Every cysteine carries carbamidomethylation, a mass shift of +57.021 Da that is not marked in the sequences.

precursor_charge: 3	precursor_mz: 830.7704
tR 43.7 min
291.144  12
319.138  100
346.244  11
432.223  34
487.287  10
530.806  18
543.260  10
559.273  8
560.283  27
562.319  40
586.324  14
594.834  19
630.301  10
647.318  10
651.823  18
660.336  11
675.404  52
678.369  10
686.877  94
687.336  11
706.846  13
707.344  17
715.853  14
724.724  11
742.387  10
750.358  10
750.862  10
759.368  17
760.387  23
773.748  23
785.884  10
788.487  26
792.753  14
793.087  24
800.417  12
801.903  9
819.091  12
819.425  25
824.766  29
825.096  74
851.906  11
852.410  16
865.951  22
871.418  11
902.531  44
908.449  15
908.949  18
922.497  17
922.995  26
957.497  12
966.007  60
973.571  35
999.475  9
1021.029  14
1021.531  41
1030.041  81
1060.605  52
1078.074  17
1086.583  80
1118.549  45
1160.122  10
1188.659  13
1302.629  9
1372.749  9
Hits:
* NGFIQSLKDDPSQSTNVLGE(+14.02)AKK | 60%
* NGFIQSLKDDPSQSTNVLGEAK(+14.02)K | 25%
* something unlisted | 15%
Peak labels (top candidate): 291.14 a3 | 319.14 b3 | 346.24 y3 | 432.22 b4 | 487.29 y9 2+ | 530.81 y10 2+ | 543.26 b5-NH3 | 560.28 b5 | 586.32 y11-NH3 2+ | 594.83 y11 2+ | 647.32 b6 | 651.82 b12 2+ | 678.37 y13-NH3 2+ | 686.88 y13 2+ | 706.85 b13-H2O 2+ | 707.34 b13-NH3 2+ | 715.85 b13 2+ | 724.72 y20 3+ | 742.39 b7-H2O | 750.36 b14-H2O 2+ | 750.86 b14-NH3 2+ | 759.37 b14 2+ | 773.75 y21 3+ | 792.75 y22 3+ | 793.09 y22 3+ isotope | 801.90 y15 2+ | 824.77 precursor-H2O 3+ | 825.10 precursor-NH3 3+ | 865.95 y16 2+ | 922.50 y17 2+ | 923.00 y17 2+ isotope | 957.50 y18-NH3 2+ | 966.01 y18 2+ | 973.57 y9 | 1021.03 y19-H2O 2+ | 1021.53 y19-NH3 2+ | 1030.04 y19 2+ | 1060.61 y10 | 1078.07 y20-NH3 2+ | 1086.58 y20 2+ | 1118.55 b10 | 1160.12 y21 2+ | 1188.66 y11 | 1302.63 b12 | 1372.75 y13

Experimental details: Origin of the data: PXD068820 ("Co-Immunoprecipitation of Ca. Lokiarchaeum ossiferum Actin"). Material from Candidatus Lokiarchaeum ossiferum was analysed. Conditions of this sample: material: formaldehyde-crosslinked cell lysate; treatment: IgG beads (control); extract: immunoprecipitation, on-bead digest. Protein digestion was performed with trypsin. Which instrument? timsTOF HT.